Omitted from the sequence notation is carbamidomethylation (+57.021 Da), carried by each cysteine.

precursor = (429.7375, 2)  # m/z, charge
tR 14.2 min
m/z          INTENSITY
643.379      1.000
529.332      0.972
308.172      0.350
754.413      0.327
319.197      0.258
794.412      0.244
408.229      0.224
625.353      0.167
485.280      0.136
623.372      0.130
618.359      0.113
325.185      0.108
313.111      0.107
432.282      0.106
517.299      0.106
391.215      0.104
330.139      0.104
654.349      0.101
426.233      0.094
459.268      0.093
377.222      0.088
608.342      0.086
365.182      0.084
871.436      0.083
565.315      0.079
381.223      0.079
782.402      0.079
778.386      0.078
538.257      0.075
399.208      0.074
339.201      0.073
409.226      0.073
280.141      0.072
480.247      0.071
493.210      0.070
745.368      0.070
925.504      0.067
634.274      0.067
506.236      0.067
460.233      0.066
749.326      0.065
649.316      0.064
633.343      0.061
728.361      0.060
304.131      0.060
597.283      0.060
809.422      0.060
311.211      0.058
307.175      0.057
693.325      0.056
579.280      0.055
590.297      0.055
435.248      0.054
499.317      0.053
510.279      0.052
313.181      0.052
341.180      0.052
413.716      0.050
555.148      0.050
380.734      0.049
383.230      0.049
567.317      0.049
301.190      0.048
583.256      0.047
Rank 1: SQNPLTAK, confident
PTMs: none
Formula: C36H63N11O13
Theoretical neutral mass: 857.4607 Da
Precursor error: -0.3 ppm
Matched intensity: 43%
Cleavages seen: 4 of 7
Protein: TonB-dependent receptor, plug (Fjoh_3092, A5FFB9)
Position in protein: 617-624
Organism: Flavobacterium johnsoniae
Order not fixed by the main ion series: S1-Q2, T6-K8
Assigned peaks:
y_3-H2O: 301.190
b_3-NH3: 313.111
y_6-H2O^2+: 313.181
y_3: 319.197
internal NPL: 325.185
b_3: 330.139
y_7-H2O^2+: 377.222
internal PLTA: 383.230
internal NPLT: 426.233
y_4: 432.282
y_5: 529.332
y_6: 643.379
y_7-NH3: 754.413

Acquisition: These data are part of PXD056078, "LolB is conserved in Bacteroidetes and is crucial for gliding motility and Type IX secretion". Derived from Flavobacterium johnsoniae. Cleavage enzyme: trypsin. Instrument | timsTOF Pro.